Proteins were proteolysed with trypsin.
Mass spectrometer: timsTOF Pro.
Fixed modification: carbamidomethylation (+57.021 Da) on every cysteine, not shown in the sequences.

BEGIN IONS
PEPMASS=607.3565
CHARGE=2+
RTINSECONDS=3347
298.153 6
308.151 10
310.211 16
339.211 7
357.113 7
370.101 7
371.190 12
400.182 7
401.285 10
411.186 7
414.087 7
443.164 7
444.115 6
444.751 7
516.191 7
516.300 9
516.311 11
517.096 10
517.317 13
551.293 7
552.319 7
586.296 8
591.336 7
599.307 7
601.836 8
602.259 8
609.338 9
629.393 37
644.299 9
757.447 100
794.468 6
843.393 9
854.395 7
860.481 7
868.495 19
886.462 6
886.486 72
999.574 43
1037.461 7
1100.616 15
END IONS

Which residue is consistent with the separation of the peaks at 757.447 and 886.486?
The peaks are 129.039 apart, matching glutamate (E) with residue mass 129.043.

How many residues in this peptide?
It has 10 residues.

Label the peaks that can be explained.
y3+ 401.285 | y4+ 516.311 | y5+ 629.393 | y6+ 757.447 | y7+ 886.486 | y8+ 999.574 | y9+ 1100.616 | y7-H2O+ 868.495 | b3-H2O+ 310.211 | int(LEQ) 371.190

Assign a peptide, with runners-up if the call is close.
LTLEQIDLIR (99%)

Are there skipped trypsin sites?
No missed sites.

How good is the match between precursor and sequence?
Taking 607.3612 as the calculated m/z, the error equals -7.7 ppm.